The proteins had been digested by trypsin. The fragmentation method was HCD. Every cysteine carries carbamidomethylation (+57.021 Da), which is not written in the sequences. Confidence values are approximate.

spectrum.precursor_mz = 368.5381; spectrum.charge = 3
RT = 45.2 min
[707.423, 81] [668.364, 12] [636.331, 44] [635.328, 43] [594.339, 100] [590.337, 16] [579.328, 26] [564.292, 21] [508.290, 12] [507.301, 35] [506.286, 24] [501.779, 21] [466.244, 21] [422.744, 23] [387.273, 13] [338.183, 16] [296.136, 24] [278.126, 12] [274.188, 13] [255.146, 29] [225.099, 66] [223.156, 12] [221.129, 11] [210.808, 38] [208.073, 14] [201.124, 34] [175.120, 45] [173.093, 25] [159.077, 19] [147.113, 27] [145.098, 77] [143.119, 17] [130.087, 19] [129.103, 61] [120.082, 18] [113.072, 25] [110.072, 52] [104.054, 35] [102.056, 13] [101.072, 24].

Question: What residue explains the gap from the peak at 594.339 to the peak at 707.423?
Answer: Observed difference: 113.084. Matching residue: leucine or isoleucine (L/I). Residue mass: 113.084.

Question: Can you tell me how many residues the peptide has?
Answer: The peptide has 10 residues.

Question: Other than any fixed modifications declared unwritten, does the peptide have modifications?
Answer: None to report.

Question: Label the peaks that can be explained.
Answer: 147.11 (y1 +K); 507.30 (y4 +GFR); 594.34 (y5 +S); 707.42 (y6 +L); 422.74 (y7^2 +H); 501.78 (y9^2 +AS); 173.09 (b2 +TA); 129.10 (y1-H2O); 130.09 (y1-NH3); 145.10 (a2); 278.13 (int. ASH-H2O); 296.14 (int. ASH); 338.18 (int. SHL); 110.07 (immonium H); 120.08 (immonium F)

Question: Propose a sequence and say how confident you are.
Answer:
- TASHLSGFRK | confident

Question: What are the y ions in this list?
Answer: y1, y4, y5, y6, y7 and y9.

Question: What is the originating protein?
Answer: Leucine-rich PPR motif-containing protein, mitochondrial (bsf, Q9VJ86), residues 1068 to 1077.